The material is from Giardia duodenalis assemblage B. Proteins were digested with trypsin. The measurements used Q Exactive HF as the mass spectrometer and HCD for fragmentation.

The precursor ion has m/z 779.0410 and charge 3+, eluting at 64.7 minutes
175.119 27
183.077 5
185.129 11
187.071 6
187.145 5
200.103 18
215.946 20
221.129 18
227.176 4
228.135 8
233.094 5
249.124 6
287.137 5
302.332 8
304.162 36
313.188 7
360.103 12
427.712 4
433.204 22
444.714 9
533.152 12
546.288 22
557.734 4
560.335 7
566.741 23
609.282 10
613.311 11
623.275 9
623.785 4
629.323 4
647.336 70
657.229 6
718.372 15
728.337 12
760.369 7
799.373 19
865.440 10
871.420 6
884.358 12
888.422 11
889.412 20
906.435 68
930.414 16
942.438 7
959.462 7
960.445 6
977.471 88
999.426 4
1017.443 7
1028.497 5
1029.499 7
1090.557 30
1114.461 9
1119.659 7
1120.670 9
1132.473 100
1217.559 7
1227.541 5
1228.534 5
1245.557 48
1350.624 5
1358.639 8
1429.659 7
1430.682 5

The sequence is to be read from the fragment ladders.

The precursor's neutral mass is 2334.101 Da, given m/z 779.0410 and charge 3+.

y fragments, read from the C-terminus, starting with one water and one proton (19.018):
y1 175.119: +156.101 = R
y2 304.162: +129.043 = E
y3 433.204: +129.042 = E
y4 546.288: +113.084 = L/I
y5 647.336: +101.048 = T
y7 906.435: +259.099 = a mass that would fit C(+57.02) + V, or M + Q
y8 977.471: +71.036 = A
y9 1090.557: +113.086 = L/I
From the last y ion to the whole peptide (MH+): 1244.55 = a stretch that the mass alone does not identify

b ladder (N-terminus first), start = proton (1.007):
b2 249.124: +248.117 = a mass that would fit F + T
b(n) 613.311: +364.187 = a stretch that the mass alone does not identify
b(n) 728.337: +115.026 = D
b(n) 799.373: +71.036 = A
b(n) 930.414: +131.041 = M
b(n) 1017.443: +87.029 = S
b(n) 1132.473: +115.030 = D
b(n) 1245.557: +113.084 = L/I
b(n) 1358.639: +113.082 = L/I

Together the steps give [gap 248.117][gap 364.187]DAMSDLLA[gap 259.099]TLEER, with each open stretch written as its mass. Any L could be I.

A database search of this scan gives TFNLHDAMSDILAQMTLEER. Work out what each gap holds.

248.117: TF, 248.116 by calculation
364.187: NLH, 364.186 by calculation
259.099: QM, 259.099 by calculation
Its calculated mass is 2334.098 Da, and the precursor gives 2334.101.

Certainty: confident
Identified fragments: 175.119 is y_1 | 185.129 is internal LA | 187.071 is internal DA | 200.103 is internal AQ | 221.129 is a_2 | 227.176 is internal IL | 228.135 is internal NL | 233.094 is internal MT | 249.124 is b_2 | 287.137 is y_2-NH3 | 304.162 is y_2 | 313.188 is internal LAQ | 433.204 is y_3 | 444.714 is y_7-H2O++ | 546.288 is y_4 | 557.734 is b_10-H2O++ | 566.741 is b_10++ | 613.311 is b_5 | 629.323 is y_5-H2O | 647.336 is y_5 | 728.337 is b_6 | 760.369 is y_6-H2O | 799.373 is b_7 | 888.422 is y_7-H2O | 889.412 is y_7-NH3 | 906.435 is y_7 | 930.414 is b_8 | 959.462 is y_8-H2O | 960.445 is y_8-NH3 | 977.471 is y_8 | 999.426 is b_9-H2O | 1017.443 is b_9 | 1090.557 is y_9 | 1114.461 is b_10-H2O | 1132.473 is b_10 | 1217.559 is a_11 | 1227.541 is b_11-H2O | 1228.534 is b_11-NH3 | 1245.557 is b_11 | 1358.639 is b_12